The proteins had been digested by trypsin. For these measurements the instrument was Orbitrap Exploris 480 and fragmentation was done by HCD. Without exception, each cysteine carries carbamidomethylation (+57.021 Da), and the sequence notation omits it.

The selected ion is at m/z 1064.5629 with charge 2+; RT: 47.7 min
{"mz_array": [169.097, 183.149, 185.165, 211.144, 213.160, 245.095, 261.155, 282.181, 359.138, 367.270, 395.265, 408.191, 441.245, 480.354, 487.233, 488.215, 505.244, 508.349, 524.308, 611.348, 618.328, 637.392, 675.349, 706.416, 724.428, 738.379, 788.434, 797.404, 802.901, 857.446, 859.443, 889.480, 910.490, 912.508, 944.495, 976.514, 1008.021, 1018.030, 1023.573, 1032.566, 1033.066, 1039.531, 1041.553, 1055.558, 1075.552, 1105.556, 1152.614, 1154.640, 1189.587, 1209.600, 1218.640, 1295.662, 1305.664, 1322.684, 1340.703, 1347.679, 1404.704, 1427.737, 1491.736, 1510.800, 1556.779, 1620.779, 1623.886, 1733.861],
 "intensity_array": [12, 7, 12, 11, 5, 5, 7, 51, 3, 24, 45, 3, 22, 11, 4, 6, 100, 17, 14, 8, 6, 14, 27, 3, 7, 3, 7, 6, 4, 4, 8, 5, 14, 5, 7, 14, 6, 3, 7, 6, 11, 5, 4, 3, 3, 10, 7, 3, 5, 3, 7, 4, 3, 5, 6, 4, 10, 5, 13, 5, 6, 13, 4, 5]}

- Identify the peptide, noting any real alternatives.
  IPALIESGELESTIGLPM(ox)NK (prob. 0.99)

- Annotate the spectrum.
  y4	505.244
b3	282.181
b4	395.265
y6	675.349
a4	367.270
y4-CH4SO	441.245
b5	508.349
y9	976.514
internal PALIE	524.308
b6	637.392
b9	910.490
y14	1491.736
y15	1620.779
internal PA	169.097
b2	211.144
a5	480.354
precursor-CH4SO++ iso1	1033.066
y10	1105.556
y13	1404.704
y6-CH4SO	611.348
y2	261.155
y11	1218.640
a2	183.149
b10	1023.573
y7	788.434
b7	724.428
b11	1152.614
y4-NH3	488.215
precursor-CH4SO++	1032.566
y5	618.328
y15-CH4SO	1556.779
y19++	1008.021
b13	1340.703
b13-H2O	1322.684
y14-CH4SO	1427.737
internal PM(ox)	245.095
y16	1733.861
b15	1510.800
y8	889.480
y4-H2O	487.233
y10-CH4SO	1041.553
b16	1623.886
y12	1347.679
b7-H2O	706.416
y3	408.191
y11-CH4SO	1154.640
precursor-H2O++	1055.558
internal PM(ox)N	359.138